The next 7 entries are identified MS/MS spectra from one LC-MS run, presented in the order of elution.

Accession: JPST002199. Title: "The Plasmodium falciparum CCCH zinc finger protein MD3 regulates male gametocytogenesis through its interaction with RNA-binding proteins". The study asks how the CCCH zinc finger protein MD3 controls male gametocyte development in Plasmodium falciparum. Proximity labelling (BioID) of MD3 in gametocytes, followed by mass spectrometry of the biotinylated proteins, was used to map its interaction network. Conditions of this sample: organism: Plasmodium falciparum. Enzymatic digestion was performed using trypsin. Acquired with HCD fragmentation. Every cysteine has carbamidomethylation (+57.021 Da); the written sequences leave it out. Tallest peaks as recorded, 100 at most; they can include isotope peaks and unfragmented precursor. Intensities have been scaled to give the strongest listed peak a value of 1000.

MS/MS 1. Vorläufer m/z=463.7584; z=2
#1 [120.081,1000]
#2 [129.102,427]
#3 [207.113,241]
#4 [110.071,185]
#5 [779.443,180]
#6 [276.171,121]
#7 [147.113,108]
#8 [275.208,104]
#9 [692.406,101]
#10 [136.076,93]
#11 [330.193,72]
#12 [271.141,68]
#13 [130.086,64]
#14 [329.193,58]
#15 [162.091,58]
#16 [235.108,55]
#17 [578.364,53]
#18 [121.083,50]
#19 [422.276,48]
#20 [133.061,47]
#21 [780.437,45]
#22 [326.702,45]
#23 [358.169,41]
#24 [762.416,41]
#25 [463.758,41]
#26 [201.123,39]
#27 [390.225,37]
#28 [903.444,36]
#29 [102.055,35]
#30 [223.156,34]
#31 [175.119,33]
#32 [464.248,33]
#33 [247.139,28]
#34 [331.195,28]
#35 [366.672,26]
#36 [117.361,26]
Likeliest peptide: FSNGVFKK (secure, 99%)
Assignments: 120.081 imm. F, 121.083 imm. F 13C, 129.102 y1-18, 130.086 y1-17, 147.113 y1, 207.113 a2, 235.108 b2, 271.141 int(NGV), 275.208 y2, 276.171 int(FK), 358.169 int(SNGV), 390.225 y7^2, 422.276 y3, 463.758 precursor^2, 578.364 y5, 692.406 y6, 762.416 y7-17, 779.443 y7

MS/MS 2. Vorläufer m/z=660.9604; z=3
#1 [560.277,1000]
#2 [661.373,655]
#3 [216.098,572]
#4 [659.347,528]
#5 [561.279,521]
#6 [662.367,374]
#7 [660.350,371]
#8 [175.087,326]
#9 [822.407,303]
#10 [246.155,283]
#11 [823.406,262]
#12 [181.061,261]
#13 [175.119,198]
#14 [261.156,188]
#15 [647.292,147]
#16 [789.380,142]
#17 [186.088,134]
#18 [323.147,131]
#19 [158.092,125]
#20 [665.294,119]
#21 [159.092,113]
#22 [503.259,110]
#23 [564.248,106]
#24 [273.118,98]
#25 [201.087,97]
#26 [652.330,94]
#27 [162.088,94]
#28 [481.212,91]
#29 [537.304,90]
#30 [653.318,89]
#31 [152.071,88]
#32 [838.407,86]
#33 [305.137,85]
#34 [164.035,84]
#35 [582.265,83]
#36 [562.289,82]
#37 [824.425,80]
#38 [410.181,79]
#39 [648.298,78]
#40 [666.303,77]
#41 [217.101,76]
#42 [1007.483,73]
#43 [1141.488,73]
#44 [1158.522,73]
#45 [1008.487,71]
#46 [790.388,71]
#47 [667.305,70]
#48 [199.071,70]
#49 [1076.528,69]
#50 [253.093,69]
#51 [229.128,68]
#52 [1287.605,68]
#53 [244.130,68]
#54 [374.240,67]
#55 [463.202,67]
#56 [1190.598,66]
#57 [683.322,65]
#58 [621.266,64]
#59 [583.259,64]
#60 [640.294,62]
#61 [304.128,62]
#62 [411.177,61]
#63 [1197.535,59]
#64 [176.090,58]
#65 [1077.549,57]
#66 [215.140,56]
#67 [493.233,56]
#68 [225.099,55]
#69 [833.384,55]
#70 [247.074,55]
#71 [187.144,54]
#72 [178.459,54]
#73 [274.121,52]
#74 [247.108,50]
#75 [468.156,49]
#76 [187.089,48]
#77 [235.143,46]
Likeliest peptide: SQMDSQNNSSIHDYINK (secure, 99%)
Assignments: 199.071 b2-17, 216.098 b2, 217.101 b2 13C, 244.130 y2-17, 261.156 y2, 374.240 y3, 537.304 y4, 652.330 y5, 1076.528 y9, 1287.605 y11-17

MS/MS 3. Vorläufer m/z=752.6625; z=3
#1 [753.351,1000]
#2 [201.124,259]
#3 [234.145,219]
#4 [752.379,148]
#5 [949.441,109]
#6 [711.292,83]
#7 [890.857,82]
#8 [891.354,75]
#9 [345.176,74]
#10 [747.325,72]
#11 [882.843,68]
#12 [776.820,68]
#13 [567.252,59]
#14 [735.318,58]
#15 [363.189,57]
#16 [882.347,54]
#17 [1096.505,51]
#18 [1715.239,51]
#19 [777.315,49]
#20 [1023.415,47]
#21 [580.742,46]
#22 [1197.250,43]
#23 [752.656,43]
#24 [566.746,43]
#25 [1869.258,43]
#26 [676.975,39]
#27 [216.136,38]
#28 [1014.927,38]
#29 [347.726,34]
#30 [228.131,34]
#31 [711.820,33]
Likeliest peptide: DIDNHQGNEHFNMNNIESK (probable, 90%)
Assignments: 201.124 a2, 216.136 y2-18, 234.145 y2, 345.176 y3-18, 363.189 y3, 580.742 b10^2, 711.292 b12^2, 776.820 b13^2, 777.315 b13^2 13C, 882.347 b15-17^2, 882.843 b15-17^2 13C, 890.857 b15^2, 891.354 b15^2 13C, 949.441 y8, 1023.415 b9, 1096.505 y9

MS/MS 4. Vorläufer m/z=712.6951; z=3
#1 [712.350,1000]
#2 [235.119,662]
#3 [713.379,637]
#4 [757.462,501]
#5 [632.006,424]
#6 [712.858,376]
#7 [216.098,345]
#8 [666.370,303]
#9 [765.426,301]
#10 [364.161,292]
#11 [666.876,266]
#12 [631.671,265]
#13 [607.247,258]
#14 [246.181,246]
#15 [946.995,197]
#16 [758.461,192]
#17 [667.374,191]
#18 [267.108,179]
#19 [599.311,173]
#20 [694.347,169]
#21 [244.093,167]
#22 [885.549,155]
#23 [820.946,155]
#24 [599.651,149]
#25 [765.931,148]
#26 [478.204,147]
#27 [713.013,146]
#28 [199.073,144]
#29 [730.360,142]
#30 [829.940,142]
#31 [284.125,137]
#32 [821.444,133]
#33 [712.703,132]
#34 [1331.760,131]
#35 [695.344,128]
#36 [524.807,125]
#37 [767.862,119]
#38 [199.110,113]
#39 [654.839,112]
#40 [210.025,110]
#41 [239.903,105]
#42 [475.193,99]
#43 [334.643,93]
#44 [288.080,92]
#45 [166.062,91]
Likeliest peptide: NEPHEPTPGEYKGVQNIVK (probable, 90%)
Assignments: 199.110 int(PT), 216.098 a2, 235.119 int(PH), 244.093 b2, 246.181 y2, 267.108 int(HE), 284.125 int(PGE), 364.161 int(EPH), 478.204 b4, 524.807 y9^2, 599.311 y16^3, 607.247 b5, 631.671 y17^3, 632.006 y17^3 13C, 666.370 y12^2, 666.876 y12^2 13C, 667.374 y12^2 13C2, 757.462 y7, 758.461 y7 13C, 765.426 y14^2, 765.931 y14^2 13C, 829.940 y15^2, 885.549 y8, 946.995 y17^2

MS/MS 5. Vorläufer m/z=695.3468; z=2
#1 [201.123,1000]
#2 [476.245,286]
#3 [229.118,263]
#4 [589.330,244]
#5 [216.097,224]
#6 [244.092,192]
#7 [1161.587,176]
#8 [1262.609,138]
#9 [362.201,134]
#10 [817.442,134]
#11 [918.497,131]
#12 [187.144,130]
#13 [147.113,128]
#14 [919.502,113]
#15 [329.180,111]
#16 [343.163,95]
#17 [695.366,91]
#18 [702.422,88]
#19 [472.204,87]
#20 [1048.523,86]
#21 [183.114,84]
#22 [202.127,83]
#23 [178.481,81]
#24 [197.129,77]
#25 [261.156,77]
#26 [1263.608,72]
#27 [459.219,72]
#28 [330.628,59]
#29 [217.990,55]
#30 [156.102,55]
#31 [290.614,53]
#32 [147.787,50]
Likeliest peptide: DINETDIINTNK (secure, 99%)
Assignments: 147.113 y1, 201.123 a2, 202.127 a2 13C, 216.097 int(NT), 229.118 b2, 244.092 int(NE), 261.156 y2, 329.180 int(INT), 343.163 b3, 362.201 y3, 459.219 y4-17, 472.204 b4, 476.245 y4, 589.330 y5, 702.422 y6, 817.442 y7, 918.497 y8, 919.502 y8 13C, 1161.587 y10

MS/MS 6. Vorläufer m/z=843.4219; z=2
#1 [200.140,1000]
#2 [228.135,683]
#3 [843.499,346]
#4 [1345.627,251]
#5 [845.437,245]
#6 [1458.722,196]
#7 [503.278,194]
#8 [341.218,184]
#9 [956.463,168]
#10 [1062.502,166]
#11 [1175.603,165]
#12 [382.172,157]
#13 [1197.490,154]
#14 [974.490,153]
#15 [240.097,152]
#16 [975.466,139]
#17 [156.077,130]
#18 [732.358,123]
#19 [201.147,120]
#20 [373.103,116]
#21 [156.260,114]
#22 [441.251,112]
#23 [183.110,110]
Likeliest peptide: NILNEQELNDINEK (probable, 90%)
Assignments: 200.140 a2, 228.135 b2, 341.218 b3, 503.278 y4, 732.358 y6, 845.437 y7, 956.463 y8-18, 974.490 y8, 1345.627 y11, 1458.722 y12

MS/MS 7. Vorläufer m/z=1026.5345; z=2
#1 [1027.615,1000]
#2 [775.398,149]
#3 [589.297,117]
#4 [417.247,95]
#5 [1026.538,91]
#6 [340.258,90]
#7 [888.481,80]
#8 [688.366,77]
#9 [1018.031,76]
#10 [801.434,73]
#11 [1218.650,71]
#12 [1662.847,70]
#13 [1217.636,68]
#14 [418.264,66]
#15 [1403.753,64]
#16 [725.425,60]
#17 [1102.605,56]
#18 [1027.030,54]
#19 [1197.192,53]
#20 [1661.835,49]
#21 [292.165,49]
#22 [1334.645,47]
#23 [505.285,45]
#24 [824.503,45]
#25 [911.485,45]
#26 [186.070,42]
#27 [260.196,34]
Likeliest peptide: VYKNGSSVDTLLGANDSALK (probable, 90%)
Assignments: 260.196 y2, 292.165 int(YK), 418.264 y4, 505.285 b4, 775.398 y8, 888.481 y9, 1018.031 precursor-17^2, 1026.538 precursor^2, 1102.605 y11, 1217.636 y12, 1403.753 y14, 1661.835 y17, 1662.847 y17 13C